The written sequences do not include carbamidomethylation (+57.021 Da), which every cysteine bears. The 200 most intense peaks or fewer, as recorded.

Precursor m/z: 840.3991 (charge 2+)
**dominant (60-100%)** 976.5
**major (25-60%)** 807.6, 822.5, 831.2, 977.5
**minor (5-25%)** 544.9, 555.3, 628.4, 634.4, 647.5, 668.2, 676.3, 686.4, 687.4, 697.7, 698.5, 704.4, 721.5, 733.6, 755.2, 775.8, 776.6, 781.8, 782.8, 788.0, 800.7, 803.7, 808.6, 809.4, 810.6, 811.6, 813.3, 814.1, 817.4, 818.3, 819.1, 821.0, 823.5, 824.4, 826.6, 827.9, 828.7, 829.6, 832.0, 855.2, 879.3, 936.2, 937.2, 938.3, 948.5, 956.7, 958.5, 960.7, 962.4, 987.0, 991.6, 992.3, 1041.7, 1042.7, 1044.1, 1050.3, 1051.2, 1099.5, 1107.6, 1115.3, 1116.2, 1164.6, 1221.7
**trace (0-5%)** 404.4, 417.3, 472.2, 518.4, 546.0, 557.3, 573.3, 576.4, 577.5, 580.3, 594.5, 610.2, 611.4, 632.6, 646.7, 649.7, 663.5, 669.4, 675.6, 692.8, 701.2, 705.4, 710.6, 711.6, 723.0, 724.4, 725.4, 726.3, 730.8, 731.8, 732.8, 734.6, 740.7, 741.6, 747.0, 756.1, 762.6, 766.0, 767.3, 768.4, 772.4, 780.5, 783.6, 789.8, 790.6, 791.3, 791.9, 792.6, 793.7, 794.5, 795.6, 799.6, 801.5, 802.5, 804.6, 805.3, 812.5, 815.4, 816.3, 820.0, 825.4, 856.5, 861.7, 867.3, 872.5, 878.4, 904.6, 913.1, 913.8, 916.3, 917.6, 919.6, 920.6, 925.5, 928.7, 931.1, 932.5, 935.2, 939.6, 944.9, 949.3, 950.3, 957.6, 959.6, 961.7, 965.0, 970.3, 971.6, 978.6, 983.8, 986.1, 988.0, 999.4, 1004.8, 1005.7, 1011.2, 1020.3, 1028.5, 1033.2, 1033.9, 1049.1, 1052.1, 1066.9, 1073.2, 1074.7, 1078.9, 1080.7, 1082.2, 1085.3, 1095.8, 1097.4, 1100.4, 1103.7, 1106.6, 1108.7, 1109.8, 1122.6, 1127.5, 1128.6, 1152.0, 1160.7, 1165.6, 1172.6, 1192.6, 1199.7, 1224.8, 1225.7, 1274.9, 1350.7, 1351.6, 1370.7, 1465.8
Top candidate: TIDEGGMPSASGPGLYK - firm, 98%
Molecular formula: C72H114N18O26S | Monoisotopic mass: 1678.7872 Da | Matched intensity: 23% | Backbone bonds with an ion: 10 of 16 | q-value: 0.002 | Peptide ends: one end was not made by the enzyme | Order taken from the database: T1-I2, S9-A10, G12-L15, Y16-K17
Identified fragments:
555.3 → b(6)-H2O
573.3 → b(6)
634.4 → y(6)
686.4 → b(7)-H2O
687.4 → b(7)-H2O isotope
704.4 → b(7)
705.4 → b(7) isotope
721.5 → y(7)
733.6 → y(15)++
831.2 → parent-H2O++
879.3 → y(9)
958.5 → y(10)-H2O
959.6 → y(10)-H2O isotope
976.5 → y(10)
977.5 → y(10) isotope
1164.6 → y(12)
1165.6 → y(12) isotope
1221.7 → y(13)
1350.7 → y(14)
1370.7 → b(15)

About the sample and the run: Origin (species): Magallana gigas. Experimental condition: material: gill mitochondria; extract: phosphoprotein-enriched mitochondrial proteins. Digestion of the proteins employed trypsin. Ion dissociation was performed by CID. Expect fragment mass errors of up to 0.5 m/z.